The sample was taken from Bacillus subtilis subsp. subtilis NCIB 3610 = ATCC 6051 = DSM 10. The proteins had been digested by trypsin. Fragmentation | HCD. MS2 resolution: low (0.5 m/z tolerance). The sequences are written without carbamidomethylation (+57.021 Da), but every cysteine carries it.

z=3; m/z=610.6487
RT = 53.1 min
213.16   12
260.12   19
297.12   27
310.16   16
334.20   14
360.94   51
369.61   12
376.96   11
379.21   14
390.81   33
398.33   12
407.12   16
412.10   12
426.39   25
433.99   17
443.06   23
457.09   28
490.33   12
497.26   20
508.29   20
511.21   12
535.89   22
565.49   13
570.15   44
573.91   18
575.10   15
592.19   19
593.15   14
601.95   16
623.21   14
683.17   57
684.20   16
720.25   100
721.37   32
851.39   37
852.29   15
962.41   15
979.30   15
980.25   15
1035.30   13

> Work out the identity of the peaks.
260.12 = y2 | 508.29 = y4 | 623.21 = y5 | 720.25 = y6 | 310.16 = b3 | 457.09 = b4 | 570.15 = b5 | 683.17 = b6 | 390.81 = b7²⁺ | 360.94 = y3 or y6²⁺ | 426.39 = b8²⁺ or y7²⁺ | 490.33 = y8²⁺ or b9²⁺ | 851.39 = y7 or b8 | 962.41 = y8-NH3 or b9-NH3 | 979.30 = y8 or b9 | 684.20 = b6+i | 721.37 = y6+i

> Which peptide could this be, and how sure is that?
GDHFILPAQMPDFTIK, 99%

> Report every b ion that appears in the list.
b3, b4, b5, b6 and b7.

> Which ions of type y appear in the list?
y2, y4, y5 and y6.

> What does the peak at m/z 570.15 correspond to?
m/z: 570.15 | Ion: b5 | Description: the first 5 residues (GDHFI), charge 1+

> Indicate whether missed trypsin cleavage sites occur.
No missed sites.